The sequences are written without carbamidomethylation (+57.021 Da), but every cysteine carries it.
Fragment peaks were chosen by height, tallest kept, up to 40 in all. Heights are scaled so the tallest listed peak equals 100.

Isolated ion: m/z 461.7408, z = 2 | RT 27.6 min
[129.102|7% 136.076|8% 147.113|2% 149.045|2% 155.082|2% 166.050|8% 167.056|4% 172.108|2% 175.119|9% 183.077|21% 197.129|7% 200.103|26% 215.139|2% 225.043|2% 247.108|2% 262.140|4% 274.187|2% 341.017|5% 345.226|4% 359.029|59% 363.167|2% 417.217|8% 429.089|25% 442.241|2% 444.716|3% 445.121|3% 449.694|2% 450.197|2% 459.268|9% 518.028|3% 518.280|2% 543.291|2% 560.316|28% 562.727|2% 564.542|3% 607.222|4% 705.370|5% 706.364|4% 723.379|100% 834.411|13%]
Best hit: AQYTNAVR
Confidence in the match: secure
Modified residues: none | Calculated monoisotopic mass: 921.4668 Da | Precursor mass error: +0.2 ppm | From protein: U2 small nuclear ribonucleoprotein A' (SNRPA1, P09661) | Order taken from the database: A1-Q2
Annotated peaks: 175.119 y1 | 274.187 y2 | 345.226 y3 | 459.268 y4 | 560.316 y5 | 723.379 y6 | 200.103 b2 | 363.167 b3 | 442.241 y4-NH3 | 543.291 y5-NH3 | 705.370 y6-H2O | 834.411 y7-NH3 | 417.217 y7-H2O++ | 183.077 b2-NH3 | 172.108 a2 | 450.197 internal YTNA | 136.076 Y immonium

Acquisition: organism=Homo sapiens. The fragmentation method was HCD.